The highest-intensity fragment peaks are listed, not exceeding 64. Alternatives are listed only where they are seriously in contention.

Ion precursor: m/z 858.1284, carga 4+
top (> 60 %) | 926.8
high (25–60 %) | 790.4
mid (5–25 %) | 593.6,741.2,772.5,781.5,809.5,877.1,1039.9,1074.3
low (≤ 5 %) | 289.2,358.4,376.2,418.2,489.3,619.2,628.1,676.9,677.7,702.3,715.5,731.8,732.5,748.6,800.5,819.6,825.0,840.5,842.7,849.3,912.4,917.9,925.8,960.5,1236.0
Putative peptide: [TMT6plex]-SSEEVDGQHPAQEEVPES[Phospho]PQTSGPEAENR (prob. 85%)
Elemental formula: C134[13C]4H215N39[15N]O60P
Monoisotopic mass: 3428.4844 Da
Precursor error: +0.0 ppm
Explained intensity: 63%
From protein: CapZ-interacting protein (RCSD1, Q6JBY9)
Annotation: 489.3 [y4], 715.5 [y6], 772.5 [y7], 960.5 [y9], 593.6 [y11²⁺], 877.1 [b14²⁺], 926.8 [b15²⁺], 1039.9 [b17²⁺], 628.1 [y12-H3PO4²⁺], 819.6 [y23-H3PO4³⁺], 1074.3 [b18-H3PO4²⁺], 741.2 [y14-H3PO4²⁺ or y13²⁺]

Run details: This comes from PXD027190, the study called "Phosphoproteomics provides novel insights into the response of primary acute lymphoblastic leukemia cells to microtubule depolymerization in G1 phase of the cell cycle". The sample was taken from Homo sapiens. The sample: strain: ALL-5 primary acute lymphoblastic leukemia cells; material: cells (G1 phase, elutriated); health: acute lymphoblastic leukemia; medium: Iscove's Modified Dulbecco's Medium with supplements; extract: phosphopeptide enriched (TiO2 and Fe-NTA). Proteins were digested with trypsin. Recorded on Orbitrap Fusion Lumos. Low-resolution MS/MS; allow 0.5 m/z on fragment masses.